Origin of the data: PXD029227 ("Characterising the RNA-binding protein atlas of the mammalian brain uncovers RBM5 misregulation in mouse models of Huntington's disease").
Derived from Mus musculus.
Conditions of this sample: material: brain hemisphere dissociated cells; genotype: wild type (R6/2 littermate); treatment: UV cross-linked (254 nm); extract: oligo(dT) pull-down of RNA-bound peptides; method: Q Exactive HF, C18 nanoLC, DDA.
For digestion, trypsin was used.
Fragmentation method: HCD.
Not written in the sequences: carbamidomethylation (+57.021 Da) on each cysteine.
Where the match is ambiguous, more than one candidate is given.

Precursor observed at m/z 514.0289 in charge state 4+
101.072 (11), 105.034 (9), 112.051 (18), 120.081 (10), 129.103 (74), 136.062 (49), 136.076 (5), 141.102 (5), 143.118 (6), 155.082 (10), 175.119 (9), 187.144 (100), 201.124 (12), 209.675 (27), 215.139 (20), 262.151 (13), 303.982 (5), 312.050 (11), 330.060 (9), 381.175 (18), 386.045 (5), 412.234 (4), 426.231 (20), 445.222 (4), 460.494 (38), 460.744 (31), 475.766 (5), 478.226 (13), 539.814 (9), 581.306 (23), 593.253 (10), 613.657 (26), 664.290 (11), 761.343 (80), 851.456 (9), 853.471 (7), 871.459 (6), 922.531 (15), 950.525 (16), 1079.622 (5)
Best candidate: TLPGMARPIQVKPADSESR (0.99)
Modified residues: none
Molecular formula: C87H149N27O28S
Precursor mass error: +3.8 ppm
Intensity explained: 56%
Bond coverage: 9 of 18
Protein: CUGBP, Elav-like family member 5 (Celf5, A0A5F8MPH2)
Location: 73-91
Protein's organism: Mus musculus
Neutral mass: 2052.086 Da
Annotation:
y1 175.119
y2 262.151
y4 478.226
y5 593.253
y6 664.290
y7 761.343
y7^2 381.175
y8^2 445.222
y16^2 871.459
y16^3 581.306
y17^3 613.657
y17^4 460.494
b2 215.139
a2 187.144
PG internal 155.082
imm. Q 101.072
y17^4 isotope 460.744